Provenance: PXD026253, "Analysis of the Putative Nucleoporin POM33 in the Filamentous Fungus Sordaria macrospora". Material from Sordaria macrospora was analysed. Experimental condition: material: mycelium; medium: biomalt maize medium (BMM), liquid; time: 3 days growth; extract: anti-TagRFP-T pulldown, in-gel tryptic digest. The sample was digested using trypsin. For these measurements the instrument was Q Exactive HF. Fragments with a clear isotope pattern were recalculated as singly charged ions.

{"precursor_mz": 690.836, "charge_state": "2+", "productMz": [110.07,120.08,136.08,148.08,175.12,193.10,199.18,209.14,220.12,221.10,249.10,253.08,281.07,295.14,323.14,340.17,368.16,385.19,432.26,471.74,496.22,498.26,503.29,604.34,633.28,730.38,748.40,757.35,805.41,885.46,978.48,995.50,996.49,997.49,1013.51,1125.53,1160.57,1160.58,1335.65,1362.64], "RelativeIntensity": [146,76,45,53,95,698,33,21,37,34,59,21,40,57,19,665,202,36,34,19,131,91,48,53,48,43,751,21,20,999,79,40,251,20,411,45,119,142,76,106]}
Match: (cam)-YFQHGSTASGLR, probability 0.85
PTMs: carbamidomethylation on the N-terminus; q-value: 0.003; From protein: Protein YOP1 (SMACR_06633, A0A8S8ZLR5); Residues: 148-159; Taxon: Sordaria macrospora
Peak labels:
ion	m/z
y9	885.46
y8	748.40
a1	193.10
a2	340.17
y10	1013.51
y10-NH3	996.49
b2	368.16
immonium H	110.07
y11	1160.58
b3	496.22
y1	175.12
immonium F	120.08
y6	604.34
y5	503.29
b4	633.28
immonium Y	136.08
y8-H2O	730.38
y10-H2O	995.50
y4	432.26